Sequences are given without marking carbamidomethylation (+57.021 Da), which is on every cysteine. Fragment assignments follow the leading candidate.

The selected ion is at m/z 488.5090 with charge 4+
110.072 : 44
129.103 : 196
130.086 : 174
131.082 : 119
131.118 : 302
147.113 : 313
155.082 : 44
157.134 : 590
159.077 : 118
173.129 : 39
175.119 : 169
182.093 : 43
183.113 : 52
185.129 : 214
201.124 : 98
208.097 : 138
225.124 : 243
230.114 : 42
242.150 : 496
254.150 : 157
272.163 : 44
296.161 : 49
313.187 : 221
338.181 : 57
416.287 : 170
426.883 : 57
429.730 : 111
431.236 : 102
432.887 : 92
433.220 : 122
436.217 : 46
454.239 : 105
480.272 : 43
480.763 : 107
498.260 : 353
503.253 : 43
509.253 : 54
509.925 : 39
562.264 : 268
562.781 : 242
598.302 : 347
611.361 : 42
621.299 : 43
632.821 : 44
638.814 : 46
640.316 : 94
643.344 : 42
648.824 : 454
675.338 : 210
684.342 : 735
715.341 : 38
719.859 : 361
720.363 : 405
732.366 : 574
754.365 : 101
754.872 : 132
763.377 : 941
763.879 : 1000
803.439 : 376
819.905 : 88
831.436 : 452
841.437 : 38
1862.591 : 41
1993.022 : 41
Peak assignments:
y15 2+ isotope: 763.879
y15 2+: 763.377
y13 2+: 684.342
b2: 242.150
y12 2+: 648.824
y14 2+ isotope: 720.363
y14 2+: 719.859
y9 2+: 498.260
y11 2+: 598.302
b2-NH3: 225.124
y10 2+: 562.781
b3: 313.187
y13-H2O 2+: 675.338
y15-NH3 2+: 754.872
y12 3+ isotope: 433.220
y8 2+: 429.730
y15-H2O 2+: 754.365
y12-NH3 2+: 640.316
y12 3+: 432.887
y15 3+: 509.253
b3-NH3: 296.161
Imm-H: 110.072
y8-NH3: 841.437
Peptide candidates:
* LQALSAATAEHAARLQ(deam)ALD (0.90)
From protein: Ras association domain-containing protein 7 (RASSF7, Q02833) | Residues: 193-211 | Protein's organism: Homo sapiens | Measured neutral mass: 1950.007 Da

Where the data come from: The biological material was derived from Homo sapiens. The technique used to fragment the peptides was HCD.